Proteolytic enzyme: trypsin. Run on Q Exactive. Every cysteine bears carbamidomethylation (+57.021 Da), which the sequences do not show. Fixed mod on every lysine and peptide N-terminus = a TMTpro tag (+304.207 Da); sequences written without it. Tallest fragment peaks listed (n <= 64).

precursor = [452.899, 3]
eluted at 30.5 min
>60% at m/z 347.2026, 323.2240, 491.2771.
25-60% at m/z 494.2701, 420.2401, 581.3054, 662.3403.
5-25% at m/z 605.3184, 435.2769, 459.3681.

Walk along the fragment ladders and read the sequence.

The precursor at m/z 452.899 with charge 3+ has a neutral mass of 1355.675 Da.

The y-ion series, read from the C-terminus, with a start of 19.018 (water plus a proton):
y(n) 347.2026: +328.1848 = an unread stretch
y(n) 494.2701: +147.0675 = F
y(n) 581.3054: +87.0353 = S
From: last y ion; to: whole peptide (MH+); difference: 775.38 = an unread stretch

b ions in order from the N-terminus, measured from a proton (1.007):
b1 420.2401: +419.2328 = D with the terminal +304.21
b2 491.2771: +71.0370 = A
b3 605.3184: +114.0413 = N
b4 662.3403: +57.0219 = G

Between the cleavages of b 662.3403 and y 581.3054, by the precursor mass: 114.04 = N

Reading, N- to C-terminus: DANGNSF[gap 328.1848] (unresolved stretches are given as masses).

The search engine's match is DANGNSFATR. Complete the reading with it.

ATR accounts for the 328.1848 gap (calc. 328.186).
Whole peptide: calculated 1355.675 Da, measured 1355.675.

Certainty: very strong
Marked peaks: 347.20 (y3); 420.24 (b1); 491.28 (b2); 494.27 (y4); 581.31 (y5); 605.32 (b3); 662.34 (b4)